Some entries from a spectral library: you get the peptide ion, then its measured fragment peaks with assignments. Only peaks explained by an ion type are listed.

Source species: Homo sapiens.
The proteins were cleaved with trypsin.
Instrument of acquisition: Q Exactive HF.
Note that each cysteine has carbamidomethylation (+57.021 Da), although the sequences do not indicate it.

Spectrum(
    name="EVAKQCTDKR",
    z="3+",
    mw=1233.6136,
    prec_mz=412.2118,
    mz=[102.055, 112.087, 175.119, 200.140, 201.124, 211.108, 303.215, 328.201, 336.175, 395.679, 406.211, 410.238, 418.238, 468.241, 503.760, 519.288, 679.318, 790.352, 807.379],
    intensity=[7, 4, 45, 27, 41, 6, 100, 5, 8, 25, 26, 4, 8, 26, 31, 6, 28, 5, 32],
    ann=["a1", "immonium R-NH3", "y1", "int AK", "a2", "b2-H2O", "y2", "int AKQ", "y8+++", "y6-NH3++", "precursor-H2O+++", "b4-H2O", "y3", "y7++", "y8++", "y4", "y5", "y6-NH3", "y6"]
)
Probability correct: 99%

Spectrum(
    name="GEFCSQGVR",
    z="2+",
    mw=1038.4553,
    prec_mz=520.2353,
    mz=[102.056, 120.081, 129.113, 133.043, 159.076, 175.119, 187.072, 277.118, 308.106, 331.208, 459.267, 546.299, 706.329, 853.396],
    intensity=[5, 100, 4, 15, 28, 28, 30, 5, 8, 18, 12, 74, 67, 42],
    ann=["immonium E", "immonium F", "immonium R", "immonium C(cam)", "a2", "y1", "b2", "int EF", "int FC", "y3", "y4", "y5", "y6", "y7"]
)
Probability correct: 99%

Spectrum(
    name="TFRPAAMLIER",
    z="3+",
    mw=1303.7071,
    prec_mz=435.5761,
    mz=[104.053, 120.081, 175.119, 304.163, 405.226, 417.246, 530.329, 573.310, 602.342, 616.356, 644.351, 775.396],
    intensity=[21, 100, 80, 16, 19, 67, 63, 19, 16, 48, 62, 17],
    ann=["immonium M", "immonium F", "y1", "y2", "b3", "y3", "y4", "b5", "y10++", "a6", "b6", "b7"]
)
Probability correct: 99%

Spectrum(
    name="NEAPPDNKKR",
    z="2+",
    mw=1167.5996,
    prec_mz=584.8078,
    mz=[175.119, 244.092, 298.107, 315.129, 427.743, 545.348, 757.425, 854.488],
    intensity=[17, 33, 14, 34, 100, 19, 30, 70],
    ann=["y1", "b2", "b3-NH3", "b3", "y7++", "y4", "y6", "y7"]
)
Probability correct: 99%